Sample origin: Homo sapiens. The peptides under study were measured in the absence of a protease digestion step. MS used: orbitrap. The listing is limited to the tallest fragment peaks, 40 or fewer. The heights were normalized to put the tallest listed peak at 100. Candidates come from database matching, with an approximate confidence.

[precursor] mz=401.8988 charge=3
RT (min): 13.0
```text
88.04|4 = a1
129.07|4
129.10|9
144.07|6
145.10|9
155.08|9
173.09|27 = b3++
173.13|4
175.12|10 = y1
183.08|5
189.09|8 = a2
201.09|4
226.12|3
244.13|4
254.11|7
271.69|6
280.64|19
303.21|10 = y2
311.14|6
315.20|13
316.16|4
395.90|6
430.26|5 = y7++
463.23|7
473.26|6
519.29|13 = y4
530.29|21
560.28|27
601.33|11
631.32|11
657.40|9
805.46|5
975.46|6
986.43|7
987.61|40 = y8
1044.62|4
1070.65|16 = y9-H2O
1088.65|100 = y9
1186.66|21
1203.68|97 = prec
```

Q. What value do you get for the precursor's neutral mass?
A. Subtract 1.00728 from the m/z and multiply the result by 3: 1202.675 Da.

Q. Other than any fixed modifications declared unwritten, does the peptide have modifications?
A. No modifications to list.

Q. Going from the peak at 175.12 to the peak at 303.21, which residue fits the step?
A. The gap amounts to 128.09; the matching residue is lysine (K) at residue mass 128.09.

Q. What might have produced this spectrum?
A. DTKRALSEKR
Match confidence: 99%

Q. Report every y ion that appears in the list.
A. y1, y2, y4, y7, y8 and y9.

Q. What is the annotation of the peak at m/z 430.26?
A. Peak m/z 430.26 -> y7++: the last 7 residues (RALSEKR), charge 2+.

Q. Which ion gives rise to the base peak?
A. The peak at m/z 1088.65 is assigned to y9, which represents the last 9 residues (TKRALSEKR), charge 1+.